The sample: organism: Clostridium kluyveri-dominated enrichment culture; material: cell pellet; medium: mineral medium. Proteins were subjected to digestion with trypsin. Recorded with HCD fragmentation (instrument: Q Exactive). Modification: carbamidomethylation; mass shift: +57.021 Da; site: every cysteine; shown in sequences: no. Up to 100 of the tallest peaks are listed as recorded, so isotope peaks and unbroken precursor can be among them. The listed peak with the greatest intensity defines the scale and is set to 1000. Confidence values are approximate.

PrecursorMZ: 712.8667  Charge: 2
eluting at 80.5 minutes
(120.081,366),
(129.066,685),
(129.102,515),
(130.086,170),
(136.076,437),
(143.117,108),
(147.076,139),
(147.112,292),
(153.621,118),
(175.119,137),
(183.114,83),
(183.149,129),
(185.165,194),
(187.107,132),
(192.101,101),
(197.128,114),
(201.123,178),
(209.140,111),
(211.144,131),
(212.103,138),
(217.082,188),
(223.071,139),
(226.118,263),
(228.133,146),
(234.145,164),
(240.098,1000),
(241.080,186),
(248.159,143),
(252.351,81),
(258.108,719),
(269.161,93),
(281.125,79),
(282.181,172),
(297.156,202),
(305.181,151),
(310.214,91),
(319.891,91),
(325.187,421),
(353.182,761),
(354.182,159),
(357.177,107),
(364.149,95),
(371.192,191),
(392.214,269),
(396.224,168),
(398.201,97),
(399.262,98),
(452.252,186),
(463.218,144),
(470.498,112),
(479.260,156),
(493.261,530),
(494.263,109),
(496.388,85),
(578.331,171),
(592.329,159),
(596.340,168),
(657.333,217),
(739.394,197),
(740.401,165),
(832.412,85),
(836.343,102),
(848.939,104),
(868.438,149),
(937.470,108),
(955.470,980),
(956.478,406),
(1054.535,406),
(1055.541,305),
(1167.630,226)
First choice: EQLVSEFVTSASK
Confidence in the match: 99%
Modified residues: none | Error: -0.4 ppm | Intensity explained: 61% | Bond coverage: 11 of 12
Peak annotations:
- y1, 147.112
- y2, 234.145
- y3, 305.181
- y4, 392.214
- y5, 493.261
- y6, 592.329
- y7, 739.394
- y8, 868.438
- y9, 955.470
- y10, 1054.535
- y11, 1167.630
- b2, 258.108
- b3, 371.192
- y1-H2O, 129.102
- y1-NH3, 130.086
- y9-H2O, 937.470
- b2-H2O, 240.098
- b2-NH3, 241.080
- b3-H2O, 353.182
- b4-H2O, 452.252
- int. VT-H2O, 183.114
- int. VS, 187.107
- int. VT, 201.123
- int. SE, 217.082
- int. SEF, 364.149
- int. VSEF, 463.218
- immonium F, 120.081
- b3-H2O 13C, 354.182
- y5 13C, 494.263
- y7 13C, 740.401
- y9 13C, 956.478
- y10 13C, 1055.541